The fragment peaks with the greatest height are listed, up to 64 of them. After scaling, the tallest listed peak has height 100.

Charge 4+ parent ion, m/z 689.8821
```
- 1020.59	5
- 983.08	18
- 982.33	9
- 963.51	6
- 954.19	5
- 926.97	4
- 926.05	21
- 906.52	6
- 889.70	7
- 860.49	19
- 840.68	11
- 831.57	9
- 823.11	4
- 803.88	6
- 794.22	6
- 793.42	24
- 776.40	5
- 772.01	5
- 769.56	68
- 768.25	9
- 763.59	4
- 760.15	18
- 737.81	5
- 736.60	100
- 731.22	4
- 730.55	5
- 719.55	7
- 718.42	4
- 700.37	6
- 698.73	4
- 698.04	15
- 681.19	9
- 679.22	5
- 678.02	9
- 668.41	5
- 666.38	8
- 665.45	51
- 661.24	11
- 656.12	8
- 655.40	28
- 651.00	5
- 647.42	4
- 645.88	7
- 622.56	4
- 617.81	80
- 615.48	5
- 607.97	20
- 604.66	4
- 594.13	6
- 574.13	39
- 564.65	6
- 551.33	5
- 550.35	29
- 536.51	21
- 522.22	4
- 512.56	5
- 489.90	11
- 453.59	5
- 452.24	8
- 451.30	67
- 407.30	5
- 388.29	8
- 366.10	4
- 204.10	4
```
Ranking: {"[+304.2071]-DNPSIFVHSPHALMLQDVK[+304.2071]": "firm"}
PTMs: a TMTpro tag on the N-terminus and a TMTpro tag on K19
Elemental formula: C112[13C]14H200N28[15N]4O34S
Matched intensity: 76%
Observed mass: 2755.499 Da
Ions assigned: {"451.30": "y1", "550.35": "y2", "665.45": "y3", "793.42": "y4", "906.52": "y5", "772.01": "y11²⁺", "840.68": "y12²⁺", "963.51": "y14²⁺", "718.42": "b4", "489.90": "b6²⁺", "607.97": "b8²⁺", "768.25": "b11²⁺", "803.88": "b12²⁺", "536.51": "b12³⁺", "860.49": "b13²⁺", "574.13": "b13³⁺", "926.05": "b14²⁺", "617.81": "b14³⁺", "982.33": "b15²⁺", "655.40": "b15³⁺", "698.04": "b16³⁺", "736.60": "b17³⁺", "769.56": "b18³⁺", "647.42": "y3-H2O", "776.40": "y4-NH3", "831.57": "b5 or y12-H2O²⁺", "452.24": "y1+i", "551.33": "y2+i", "666.38": "y3+i"}

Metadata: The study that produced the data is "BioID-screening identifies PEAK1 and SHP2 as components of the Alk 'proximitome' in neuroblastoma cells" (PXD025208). Sample species: Homo sapiens. Experimental condition: strain: neuroblastoma cell line expressing inducible ALK-BirA*; material: cells; extract: streptavidin pull-down of biotinylated proteins. The protease here was trypsin. Spectra were recorded on Orbitrap Fusion Lumos using CID fragmentation. Fragment tolerance: 0.5 m/z.